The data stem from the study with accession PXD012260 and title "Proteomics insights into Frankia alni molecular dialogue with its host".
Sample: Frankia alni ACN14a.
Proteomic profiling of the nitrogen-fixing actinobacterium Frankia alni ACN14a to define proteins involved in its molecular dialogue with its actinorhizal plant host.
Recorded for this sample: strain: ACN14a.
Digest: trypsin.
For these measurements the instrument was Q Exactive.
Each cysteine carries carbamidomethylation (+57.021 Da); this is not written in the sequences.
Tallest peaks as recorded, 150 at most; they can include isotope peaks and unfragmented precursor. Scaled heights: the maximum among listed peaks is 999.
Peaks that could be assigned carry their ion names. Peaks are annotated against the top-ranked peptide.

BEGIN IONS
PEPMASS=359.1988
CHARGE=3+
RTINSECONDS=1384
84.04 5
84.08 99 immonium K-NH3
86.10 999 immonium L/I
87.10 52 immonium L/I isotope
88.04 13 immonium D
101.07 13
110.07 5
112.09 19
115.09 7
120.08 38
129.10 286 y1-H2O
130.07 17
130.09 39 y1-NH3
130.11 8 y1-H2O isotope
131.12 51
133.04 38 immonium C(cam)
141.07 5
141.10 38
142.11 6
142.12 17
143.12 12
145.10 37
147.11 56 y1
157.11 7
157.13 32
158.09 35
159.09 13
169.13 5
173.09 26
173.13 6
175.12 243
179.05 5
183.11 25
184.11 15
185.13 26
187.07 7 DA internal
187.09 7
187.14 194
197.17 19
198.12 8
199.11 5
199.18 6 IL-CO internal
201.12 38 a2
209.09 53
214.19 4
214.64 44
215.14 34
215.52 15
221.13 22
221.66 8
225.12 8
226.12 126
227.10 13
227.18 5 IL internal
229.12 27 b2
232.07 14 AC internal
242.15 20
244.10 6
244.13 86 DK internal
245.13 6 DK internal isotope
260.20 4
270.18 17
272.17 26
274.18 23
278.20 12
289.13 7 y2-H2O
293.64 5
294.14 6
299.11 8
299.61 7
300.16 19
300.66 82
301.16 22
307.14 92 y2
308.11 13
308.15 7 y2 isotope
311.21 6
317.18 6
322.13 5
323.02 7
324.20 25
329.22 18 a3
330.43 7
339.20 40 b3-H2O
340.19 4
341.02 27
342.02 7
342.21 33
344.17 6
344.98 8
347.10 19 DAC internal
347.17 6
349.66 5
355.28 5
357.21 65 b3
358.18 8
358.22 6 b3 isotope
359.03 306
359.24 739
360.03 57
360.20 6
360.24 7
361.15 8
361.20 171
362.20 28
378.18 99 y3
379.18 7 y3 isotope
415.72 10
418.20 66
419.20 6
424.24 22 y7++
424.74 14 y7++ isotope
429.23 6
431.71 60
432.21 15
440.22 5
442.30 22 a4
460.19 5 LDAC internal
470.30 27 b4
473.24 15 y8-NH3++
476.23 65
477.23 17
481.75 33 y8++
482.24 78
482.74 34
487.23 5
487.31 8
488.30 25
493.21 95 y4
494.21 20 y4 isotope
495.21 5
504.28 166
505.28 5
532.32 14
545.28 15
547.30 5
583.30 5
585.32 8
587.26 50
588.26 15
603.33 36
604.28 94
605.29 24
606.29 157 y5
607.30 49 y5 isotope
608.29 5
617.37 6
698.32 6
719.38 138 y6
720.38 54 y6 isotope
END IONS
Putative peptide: IDKILDACK
Chance of being right: 0.99
Modified residues: only the fixed ones
Share of listed intensity explained: 42%
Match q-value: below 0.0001
Taxon: Frankia alni
Precursor neutral mass: 1074.575 Da
Order not shown by the fragments: none